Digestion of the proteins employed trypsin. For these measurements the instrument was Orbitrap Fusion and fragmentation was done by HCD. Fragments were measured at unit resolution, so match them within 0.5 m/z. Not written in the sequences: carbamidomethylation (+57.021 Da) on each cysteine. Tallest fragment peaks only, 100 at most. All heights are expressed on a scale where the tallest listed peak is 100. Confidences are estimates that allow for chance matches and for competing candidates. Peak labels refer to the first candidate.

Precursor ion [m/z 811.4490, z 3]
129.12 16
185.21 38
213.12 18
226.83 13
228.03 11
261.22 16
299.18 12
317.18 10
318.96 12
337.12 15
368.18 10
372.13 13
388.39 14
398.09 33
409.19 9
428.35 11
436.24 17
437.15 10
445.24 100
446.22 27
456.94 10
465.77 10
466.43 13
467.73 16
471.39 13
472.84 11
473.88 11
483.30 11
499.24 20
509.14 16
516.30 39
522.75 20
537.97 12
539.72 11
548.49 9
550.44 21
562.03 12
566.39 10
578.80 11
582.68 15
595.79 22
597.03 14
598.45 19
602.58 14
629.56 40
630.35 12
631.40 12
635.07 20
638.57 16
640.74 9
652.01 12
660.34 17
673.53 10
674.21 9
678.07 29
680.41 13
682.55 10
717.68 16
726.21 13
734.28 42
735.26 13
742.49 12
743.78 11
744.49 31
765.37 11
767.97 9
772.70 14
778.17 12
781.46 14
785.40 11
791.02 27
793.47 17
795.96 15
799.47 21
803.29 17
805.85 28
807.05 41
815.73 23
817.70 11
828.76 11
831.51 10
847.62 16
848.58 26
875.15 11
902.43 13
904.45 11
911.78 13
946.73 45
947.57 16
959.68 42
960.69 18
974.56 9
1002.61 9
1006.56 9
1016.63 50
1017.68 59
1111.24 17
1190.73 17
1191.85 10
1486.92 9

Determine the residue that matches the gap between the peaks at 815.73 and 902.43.
Subtraction gives 86.70, which matches the residue mass of serine (S) (87.03).

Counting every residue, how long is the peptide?
Residues: 24.

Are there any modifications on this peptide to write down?
No reportable modification.

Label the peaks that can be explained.
a_2	185.21
b_2	213.12
y_2	261.22
b_4	398.09
y_4-NH3	428.35
y_4	445.24
y_4 M+1	446.22
y_5	516.30
y_6	629.56
y_7	744.49
y_16++	793.47
prec-H2O+++	805.85
y_8	815.73
b_8	847.62
y_9	902.43
b_9	946.73
b_9 M+1	947.57
y_10	959.68
y_10 M+1	960.69
y_11	1016.63
b_11	1190.73
b_11 M+1	1191.85
y_15	1486.92

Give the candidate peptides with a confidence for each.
{"VLNAIAQHVPFLLGGSADLAPSNK": "99%"}

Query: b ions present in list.
b2, b4, b8, b9 and b11.

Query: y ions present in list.
y2, y4, y5, y6, y7, y8, y9, y10, y11, y15 and y16.

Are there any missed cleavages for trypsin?
Missed sites: 0.